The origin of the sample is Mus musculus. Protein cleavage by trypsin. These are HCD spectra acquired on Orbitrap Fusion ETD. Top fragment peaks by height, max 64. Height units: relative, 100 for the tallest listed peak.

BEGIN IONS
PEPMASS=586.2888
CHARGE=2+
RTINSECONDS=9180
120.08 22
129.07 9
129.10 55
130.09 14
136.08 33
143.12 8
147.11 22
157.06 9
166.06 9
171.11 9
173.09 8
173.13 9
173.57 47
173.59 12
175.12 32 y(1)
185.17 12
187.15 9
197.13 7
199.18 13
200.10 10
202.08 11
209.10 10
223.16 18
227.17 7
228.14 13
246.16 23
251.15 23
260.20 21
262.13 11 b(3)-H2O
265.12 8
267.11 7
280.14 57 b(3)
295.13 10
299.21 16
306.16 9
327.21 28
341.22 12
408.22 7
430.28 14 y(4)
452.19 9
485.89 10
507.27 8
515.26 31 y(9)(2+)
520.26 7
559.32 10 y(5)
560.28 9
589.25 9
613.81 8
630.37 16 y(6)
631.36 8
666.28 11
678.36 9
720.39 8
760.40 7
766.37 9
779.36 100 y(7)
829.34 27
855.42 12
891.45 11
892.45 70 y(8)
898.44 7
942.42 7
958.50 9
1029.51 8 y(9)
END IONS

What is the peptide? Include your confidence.
- AAHLC[+45.9877]AEAALR (0.99)

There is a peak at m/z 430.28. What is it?
The annotation at m/z 430.28 is y(4), which stands for the last 4 residues (AALR), charge 1+.

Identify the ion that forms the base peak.
For m/z 779.36, the assignment is y(7): the last 7 residues (CAEAALR), charge 1+.

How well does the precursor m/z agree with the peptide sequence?
With a calculated m/z of 586.2892, the error comes to -0.6 ppm.